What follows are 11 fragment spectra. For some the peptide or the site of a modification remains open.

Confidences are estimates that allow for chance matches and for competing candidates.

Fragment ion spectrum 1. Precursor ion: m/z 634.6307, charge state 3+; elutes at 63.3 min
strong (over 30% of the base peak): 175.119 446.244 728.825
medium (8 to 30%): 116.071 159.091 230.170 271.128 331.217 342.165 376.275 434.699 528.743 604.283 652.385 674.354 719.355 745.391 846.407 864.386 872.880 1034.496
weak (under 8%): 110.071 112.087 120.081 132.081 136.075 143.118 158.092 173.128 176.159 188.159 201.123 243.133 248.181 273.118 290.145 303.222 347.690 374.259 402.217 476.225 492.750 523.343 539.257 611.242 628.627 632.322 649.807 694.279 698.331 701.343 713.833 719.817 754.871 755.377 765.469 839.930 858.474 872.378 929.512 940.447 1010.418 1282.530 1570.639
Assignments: 175.119 is y1 +R; 290.145 is y2 +D; 476.225 is y3 +W; 604.283 is y4 +Q; 846.407 is y6 +LE; 728.825 is y11²⁺; 331.217 is b1 +(+229.16)-T; 446.244 is b2 +D; 632.322 is b3 +W; 719.355 is b4 +S; 158.092 is y1-NH3; 273.118 is y2-NH3; 719.817 is y11-H2O²⁺; 701.343 is b4-H2O; 303.222 is a1; 628.627 is precursor-H2O³⁺; 173.128 is internal SL-CO; 201.123 is internal SL; 243.133 is internal LE; 112.087 is imm(R-NH3); 159.091 is imm(W); 230.170 is whole tag
Proposed sequence: (+229.16)-TDWSLSDLEQWDR with a sodium ion in place of a proton (+21.982 Da); the site is not settled
Match confidence: 90%

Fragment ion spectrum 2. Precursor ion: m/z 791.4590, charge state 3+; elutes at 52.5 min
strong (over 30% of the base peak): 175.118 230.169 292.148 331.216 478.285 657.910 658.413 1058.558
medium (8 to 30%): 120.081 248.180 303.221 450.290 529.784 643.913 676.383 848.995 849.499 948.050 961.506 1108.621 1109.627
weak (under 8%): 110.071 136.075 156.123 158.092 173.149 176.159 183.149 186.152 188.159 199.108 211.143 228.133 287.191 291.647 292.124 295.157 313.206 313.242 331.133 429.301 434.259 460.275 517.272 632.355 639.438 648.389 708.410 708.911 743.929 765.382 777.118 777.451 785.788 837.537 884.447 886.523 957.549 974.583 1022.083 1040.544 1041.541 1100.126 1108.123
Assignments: 175.118 is y1 +R; 517.272 is y4 +GK(+42.01)D; 765.382 is y6 +FT; 961.506 is y8 +PV; 1058.558 is y9 +P; 529.784 is y9²⁺; 708.410 is y10²⁺ +K(+229.16); 743.929 is y11²⁺ +A; 848.995 is y13²⁺ +PI; 948.050 is y15²⁺ +PT; 331.216 is b1 +(+229.16)-T; 478.285 is b2 +F; 676.383 is b4 +PT; 886.523 is b6 +PI; 957.549 is b7 +A; 657.910 is b8²⁺ +K(+229.16); 158.092 is y1-NH3; 1040.544 is y9-H2O; 1041.541 is y9-NH3; 460.275 is b2-H2O; 303.221 is a1; 450.290 is a2; 648.389 is a4; 785.788 is precursor-NH3³⁺; 183.149 is internal PI-CO; 199.108 is internal PT; 211.143 is internal PI; 228.133 is internal GK(+42.01); 429.301 is internal AK(+229.16); 639.438 is internal PIAK(+229.16); 837.537 is internal PTPIAK(+229.16); 120.081 is imm(F); 230.169 is whole tag; 658.413 is b8²⁺ isotope; 708.911 is y10²⁺ isotope; 849.499 is y13²⁺ isotope
Proposed sequence: (+229.16)-TFPTPIAK(+229.16)PPVFTGK(+42.01)DR
Match confidence: 85%

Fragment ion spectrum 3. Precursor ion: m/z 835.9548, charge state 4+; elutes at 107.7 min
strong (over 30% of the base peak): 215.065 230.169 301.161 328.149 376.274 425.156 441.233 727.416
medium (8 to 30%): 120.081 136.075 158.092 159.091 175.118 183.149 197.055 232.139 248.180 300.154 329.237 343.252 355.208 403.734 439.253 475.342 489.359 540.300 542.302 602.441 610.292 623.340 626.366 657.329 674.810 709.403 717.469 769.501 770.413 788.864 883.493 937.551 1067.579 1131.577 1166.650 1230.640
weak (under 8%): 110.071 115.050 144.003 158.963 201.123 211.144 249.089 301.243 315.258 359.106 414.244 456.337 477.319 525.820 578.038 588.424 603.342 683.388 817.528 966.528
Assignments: 376.274 is y1 +K(+229.16); 489.359 is y2 +I; 602.441 is y3 +L; 717.469 is y4 +D; 329.237 is b1 +(+229.16)-V; 626.366 is b4 +PEA; 727.416 is b5 +T; 937.551 is b7 +PL; 709.403 is b5-H2O; 301.243 is a1; 300.154 is internal LDA; 439.253 is internal PLLD; 120.081 is imm(F); 136.075 is imm(Y); 230.169 is whole tag
Proposed sequence: (+229.16)-VPEATPLLDASSLEYLFAQGQYDLIK(+229.16) with an M+1 precursor
Match confidence: 85%

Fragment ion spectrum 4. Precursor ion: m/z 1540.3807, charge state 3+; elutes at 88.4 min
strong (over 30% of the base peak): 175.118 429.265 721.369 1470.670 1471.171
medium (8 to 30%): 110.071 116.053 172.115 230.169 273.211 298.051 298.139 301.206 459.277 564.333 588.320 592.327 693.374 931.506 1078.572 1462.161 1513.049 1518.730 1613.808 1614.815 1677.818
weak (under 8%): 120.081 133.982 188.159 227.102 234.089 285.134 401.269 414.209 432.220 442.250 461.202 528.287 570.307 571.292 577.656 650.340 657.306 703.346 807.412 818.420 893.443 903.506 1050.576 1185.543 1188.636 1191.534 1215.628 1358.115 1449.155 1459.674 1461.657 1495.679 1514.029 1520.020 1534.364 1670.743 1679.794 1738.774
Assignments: 175.118 is y1 +R; 459.277 is y3 +QR; 588.320 is y4 +E; 703.346 is y5 +D; 1459.674 is y11; 1191.534 is y19²⁺; 1358.115 is y22²⁺ +AYV; 1471.171 is y24²⁺ +PE; 301.206 is b1 +(+229.16)-A; 429.265 is b2 +Q; 592.327 is b3 +Y; 721.369 is b4 +E; 818.420 is b5 +P; 931.506 is b6 +L; 1078.572 is b7 +F; 1215.628 is b8 +H; 1677.818 is b12; 442.250 is y3-NH3; 570.307 is y4-H2O; 571.292 is y4-NH3; 1185.543 is y9-NH3; 657.306 is y10-NH3²⁺; 1462.161 is y24-H2O²⁺; 1613.808 is b12-CH4SO; 273.211 is a1; 401.269 is a2; 564.333 is a3; 693.374 is a4; 903.506 is a6; 1050.576 is a7; 1534.364 is precursor-NH3³⁺; 227.102 is internal EP; 285.134 is internal FH; 298.139 is internal PEA; 414.209 is internal EQR; 461.202 is internal PEAY; 110.071 is imm(H); 120.081 is imm(F); 230.169 is whole tag; 1614.815 is b12-CH4SO isotope
Proposed sequence: (+229.16)-AQYEPLFHM(+15.99)LSDPEAYVFTC(+57.02)VN(+0.98)QTAEQQELEDEQRR with an M+1 precursor
Match confidence: 55%
Competing matches: (+229.16)-AQYEPLFHM(+15.99)LSDPEAYVFTC(+57.02)VNQ(+0.98)TAEQQELEDEQRR with an M+1 precursor (confidence 25%); (+229.16)-AQYEPLFHM(+15.99)LSDPEAYVFTC(+57.02)VNQTAEQ(+0.98)QELEDEQRR with an M+1 precursor (confidence 5%)

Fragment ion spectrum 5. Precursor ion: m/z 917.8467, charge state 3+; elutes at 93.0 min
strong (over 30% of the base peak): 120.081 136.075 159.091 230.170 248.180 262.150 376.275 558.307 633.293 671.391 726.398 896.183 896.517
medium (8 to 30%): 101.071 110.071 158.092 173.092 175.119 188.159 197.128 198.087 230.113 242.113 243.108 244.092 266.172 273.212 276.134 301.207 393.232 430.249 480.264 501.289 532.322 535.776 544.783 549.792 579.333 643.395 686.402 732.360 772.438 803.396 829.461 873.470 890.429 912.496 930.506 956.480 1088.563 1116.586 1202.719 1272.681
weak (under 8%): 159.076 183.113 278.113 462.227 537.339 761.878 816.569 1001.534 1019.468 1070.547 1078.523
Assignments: 376.275 is y1 +K(+229.16); 393.232 is b1 +(+229.16)-Y; 480.264 is b2 +S; 579.333 is b3 +V; 726.398 is b4 +F; 873.470 is b5 +F; 1001.534 is b6 +Q; 1088.563 is b7 +S; 1272.681 is b9 +LA; 816.569 is y3-CH4SO; 1202.719 is y6-CH4SO; 1070.547 is b7-H2O; 896.183 is precursor-CH4SO³⁺; 101.071 is imm(Q); 120.081 is imm(F); 136.075 is imm(Y); 230.170 is whole tag; 896.517 is precursor-CH4SO³⁺ isotope
Proposed sequence: (+229.16)-YSVFFQSLAIVEQEM(+15.99)K(+229.16)K(+229.16) with an M+1 precursor
Match confidence: 95%

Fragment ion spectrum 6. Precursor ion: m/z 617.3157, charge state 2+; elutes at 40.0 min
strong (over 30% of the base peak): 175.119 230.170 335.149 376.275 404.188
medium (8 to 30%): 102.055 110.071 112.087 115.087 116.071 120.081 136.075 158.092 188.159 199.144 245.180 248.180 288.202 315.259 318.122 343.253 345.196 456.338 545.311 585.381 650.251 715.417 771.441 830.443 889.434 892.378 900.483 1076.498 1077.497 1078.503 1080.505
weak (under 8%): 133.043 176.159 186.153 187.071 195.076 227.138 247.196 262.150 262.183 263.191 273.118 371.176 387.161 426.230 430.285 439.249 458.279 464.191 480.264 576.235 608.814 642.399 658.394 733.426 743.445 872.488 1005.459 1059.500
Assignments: 175.119 is y1 +R; 404.188 is y4 +GGD; 576.235 is y6 +GN(+0.98); 889.434 is y9 +LSL; 345.196 is b1 +(+229.16)-D; 458.279 is b2 +L; 545.311 is b3 +S; 658.394 is b4 +L; 715.417 is b5 +G; 830.443 is b6 +N(+0.98); 158.092 is y1-NH3; 273.118 is y2-NH3; 387.161 is y4-NH3; 430.285 is a2; 112.087 is imm(R-NH3); 230.170 is whole tag
Proposed sequence: (+229.16)-DLSLGN(+0.98)GGDR
Match confidence: 99%

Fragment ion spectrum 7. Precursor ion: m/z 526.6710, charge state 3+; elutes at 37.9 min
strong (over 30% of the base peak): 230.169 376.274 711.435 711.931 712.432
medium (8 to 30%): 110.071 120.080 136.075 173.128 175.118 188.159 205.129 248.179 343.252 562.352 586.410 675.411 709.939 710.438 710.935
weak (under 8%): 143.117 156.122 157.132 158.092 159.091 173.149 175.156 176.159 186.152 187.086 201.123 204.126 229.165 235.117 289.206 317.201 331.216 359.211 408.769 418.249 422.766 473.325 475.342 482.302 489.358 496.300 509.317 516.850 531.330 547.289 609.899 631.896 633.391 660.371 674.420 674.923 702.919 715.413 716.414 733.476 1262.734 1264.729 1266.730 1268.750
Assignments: 376.274 is y1 +K(+229.16); 489.358 is y2 +I; 586.410 is y3 +P; 733.476 is y4 +F; 609.899 is y7²⁺ +GAK(+229.16); 359.211 is b1 +(+229.16)-E; 422.766 is b4²⁺ +GAK(+229.16); 496.300 is b5²⁺ +F; 331.216 is a1; 120.080 is imm(F); 230.169 is whole tag
Proposed sequence: (+229.16)-EGAK(+229.16)FPIK(+229.16) with an M+1 precursor
Match confidence: 99%

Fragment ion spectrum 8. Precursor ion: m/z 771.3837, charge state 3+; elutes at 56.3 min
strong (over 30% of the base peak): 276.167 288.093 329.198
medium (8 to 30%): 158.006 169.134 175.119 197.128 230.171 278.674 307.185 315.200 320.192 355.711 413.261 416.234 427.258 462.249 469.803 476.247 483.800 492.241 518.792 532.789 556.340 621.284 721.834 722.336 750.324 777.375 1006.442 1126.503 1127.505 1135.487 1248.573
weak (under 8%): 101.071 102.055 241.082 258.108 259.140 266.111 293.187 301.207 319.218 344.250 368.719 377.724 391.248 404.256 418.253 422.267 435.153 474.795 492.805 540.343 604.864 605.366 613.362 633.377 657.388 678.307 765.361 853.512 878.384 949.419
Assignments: 175.119 is y1 +R; 276.167 is y2 +T; 492.241 is y4 +TD; 621.284 is y5 +E; 750.324 is y6 +E; 878.384 is y7 +Q; 949.419 is y8 +A; 1006.442 is y9 +G; 1135.487 is y10 +E; 1248.573 is y11 +L; 476.247 is b6²⁺; 532.789 is b7²⁺ +I; 259.140 is y2-NH3; 556.340 is b3-H3PO4; 278.674 is b3-H3PO4²⁺; 657.388 is b4-H3PO4; 329.198 is b4-H3PO4²⁺; 377.724 is b5-H3PO4²⁺; 853.512 is b6-H3PO4; 427.258 is b6-H3PO4²⁺; 483.800 is b7-H3PO4²⁺; 540.343 is b8-H3PO4²⁺; 604.864 is b9-H3PO4²⁺; 633.377 is b10-H3PO4²⁺; 169.134 is internal PV-CO; 197.128 is internal PV; 258.108 is internal QE; 101.071 is imm(Q); 102.055 is imm(E); 230.171 is whole tag; 605.366 is b9-H3PO4²⁺ isotope
Proposed sequence: (+229.16)-RTS(+79.97)TPVILEGAQEETDTR
Match confidence: 90%
Competing matches: (+229.16)-RT(+79.97)STPVILEGAQEETDTR (confidence 5%)

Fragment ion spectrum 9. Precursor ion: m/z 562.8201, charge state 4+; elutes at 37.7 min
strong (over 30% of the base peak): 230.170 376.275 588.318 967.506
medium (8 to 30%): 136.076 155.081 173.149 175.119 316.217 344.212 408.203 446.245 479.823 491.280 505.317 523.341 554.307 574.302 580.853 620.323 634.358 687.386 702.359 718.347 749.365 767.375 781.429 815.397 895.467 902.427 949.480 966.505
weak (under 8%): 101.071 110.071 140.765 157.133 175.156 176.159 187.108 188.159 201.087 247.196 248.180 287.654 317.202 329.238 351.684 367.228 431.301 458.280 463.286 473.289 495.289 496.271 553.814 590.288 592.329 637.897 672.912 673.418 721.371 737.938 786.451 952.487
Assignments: 376.275 is y1 +K(+229.16); 431.301 is y3²⁺ +QK(+229.16); 479.823 is y4²⁺ +P; 523.341 is y5²⁺ +S; 580.853 is y6²⁺ +D; 672.912 is y8²⁺ +AL; 317.202 is b1 +(+229.16)-S; 446.245 is b2 +E; 574.302 is b3 +Q; 702.359 is b4 +Q; 902.427 is b6 +AE; 101.071 is imm(Q); 230.170 is whole tag; 673.418 is y8²⁺ isotope
Proposed sequence: (+229.16)-SEQQAEALDSPQK(+229.16)K(+229.16) with an M+2 precursor
Match confidence: 99%

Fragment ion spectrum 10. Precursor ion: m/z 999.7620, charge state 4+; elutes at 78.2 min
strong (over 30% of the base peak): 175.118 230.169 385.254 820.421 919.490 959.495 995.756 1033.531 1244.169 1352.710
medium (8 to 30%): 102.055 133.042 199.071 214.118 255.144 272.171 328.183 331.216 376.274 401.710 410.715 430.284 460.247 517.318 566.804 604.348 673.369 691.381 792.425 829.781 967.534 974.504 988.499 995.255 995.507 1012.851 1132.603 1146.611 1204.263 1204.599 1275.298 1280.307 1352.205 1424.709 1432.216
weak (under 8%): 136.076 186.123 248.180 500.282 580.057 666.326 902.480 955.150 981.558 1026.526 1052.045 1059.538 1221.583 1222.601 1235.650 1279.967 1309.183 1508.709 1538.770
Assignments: 175.118 is y1 +R; 272.171 is y2 +P; 385.254 is y3 +L; 500.282 is y4 +D; 959.495 is y8; 1221.583 is y10 +FD; 1244.169 is y18²⁺; 829.781 is y18³⁺; 1352.205 is y20²⁺ +SE; 1432.216 is y21²⁺ +C(+57.02); 955.150 is y21³⁺; 1538.770 is y23²⁺ +NV; 331.216 is b1 +(+229.16)-T; 430.284 is b2 +V; 517.318 is b3 +S; 604.348 is b4 +S; 691.381 is b5 +S; 820.421 is b6 +E; 919.490 is b7 +V; 1033.531 is b8 +N; 1132.603 is b9 +V; 1508.709 is b12 +C(+57.02)SE; 974.504 is b21³⁺; 1012.851 is b22³⁺ +D; 1204.263 is b27³⁺; 255.144 is y2-NH3; 1235.650 is y18-NH3²⁺; 673.369 is b5-H2O; 792.425 is a6; 995.255 is precursor-NH3⁴⁺; 186.123 is internal VN-CO; 214.118 is internal VN; 102.055 is imm(E); 133.042 is imm(C(cam)); 230.169 is whole tag; 995.507 is precursor-NH3⁴⁺ isotope; 995.756 is precursor-NH3⁴⁺ 2nd isotope; 1204.599 is b27³⁺ isotope; 1352.710 is y20²⁺ isotope
Proposed sequence: (+229.16)-TVSSSEVNVC(+57.02)SEPVWK(+229.16)QRLEFDISVC(+57.02)DLPR with an M+1 precursor
Match confidence: 99%

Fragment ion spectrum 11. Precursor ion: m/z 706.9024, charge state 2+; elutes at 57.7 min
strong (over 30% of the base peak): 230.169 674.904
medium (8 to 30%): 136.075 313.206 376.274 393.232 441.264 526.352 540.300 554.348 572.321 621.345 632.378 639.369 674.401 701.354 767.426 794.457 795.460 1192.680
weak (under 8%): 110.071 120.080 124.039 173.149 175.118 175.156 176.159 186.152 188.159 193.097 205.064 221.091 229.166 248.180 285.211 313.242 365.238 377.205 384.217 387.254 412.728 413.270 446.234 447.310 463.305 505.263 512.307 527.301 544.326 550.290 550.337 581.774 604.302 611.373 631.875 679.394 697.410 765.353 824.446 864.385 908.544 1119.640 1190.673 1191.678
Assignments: 376.274 is y1 +K(+229.16); 463.305 is y2 +S; 550.337 is y3 +S; 697.410 is y4 +F; 794.457 is y5 +P; 377.205 is b1 +(+229.16)-M(+15.99); 505.263 is b2 +Q; 679.394 is y4-H2O; 441.264 is b2-CH4SO; 554.348 is b3-CH4SO; 674.401 is precursor-CH4SO²⁺; 120.080 is imm(F); 230.169 is whole tag; 674.904 is precursor-CH4SO²⁺ isotope; 795.460 is y5 isotope
Proposed sequence: (+229.16)-M(+15.99)QLPFSSK(+229.16) with an M+1 precursor
Match confidence: 90%

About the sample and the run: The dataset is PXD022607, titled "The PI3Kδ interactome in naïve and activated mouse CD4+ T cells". The sample comes from Mus musculus. Recorded for this sample: material: CD4+ T cell blasts; extract: streptavidin affinity purification; mixed: p110δ-AviTag vs control pull-down, unstimulated vs TCR-stimulated. Protease used: trypsin. For these measurements the instrument was Q Exactive Plus and fragmentation was done by HCD.